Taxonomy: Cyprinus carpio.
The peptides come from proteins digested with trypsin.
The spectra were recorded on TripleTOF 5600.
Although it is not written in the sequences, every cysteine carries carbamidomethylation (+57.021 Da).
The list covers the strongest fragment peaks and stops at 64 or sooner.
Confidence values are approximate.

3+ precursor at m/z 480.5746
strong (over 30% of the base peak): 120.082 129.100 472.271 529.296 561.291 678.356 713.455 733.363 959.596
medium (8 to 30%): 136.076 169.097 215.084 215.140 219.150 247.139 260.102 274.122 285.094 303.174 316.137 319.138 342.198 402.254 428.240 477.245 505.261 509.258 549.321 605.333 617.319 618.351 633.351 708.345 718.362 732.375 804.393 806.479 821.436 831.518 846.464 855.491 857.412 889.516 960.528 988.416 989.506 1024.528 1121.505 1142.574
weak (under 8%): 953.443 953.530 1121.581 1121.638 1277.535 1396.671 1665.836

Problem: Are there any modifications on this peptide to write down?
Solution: Yes. To be listed: oxidation on M6.

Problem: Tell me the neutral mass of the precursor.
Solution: First m/z − 1.00728, then × 3: 1438.702 Da.

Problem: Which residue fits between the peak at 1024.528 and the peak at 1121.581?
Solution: Here the gap is 97.053, a match for proline (P) with its residue mass of 97.053.

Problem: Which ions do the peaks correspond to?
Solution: immonium F at 120.08, y(2) at 303.17, b(3) at 319.14, y(7)^2+ at 477.25, y(9)-CH4SO^2+ at 529.30, y(4) at 549.32, y(9)^2+ at 561.29, y(5) at 678.36, y(8)-CH4SO at 960.53, y(8) at 1024.53, y(9) at 1121.58

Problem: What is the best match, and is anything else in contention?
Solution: NGFPAM[+15.9949]KEFVQR
Est. probability: 99%

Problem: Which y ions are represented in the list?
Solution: y2, y4, y5, y7, y8 and y9.

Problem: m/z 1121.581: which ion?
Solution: m/z 1121.581 is due to y(9), that is, the last 9 residues (PAMKEFVQR), charge 1+.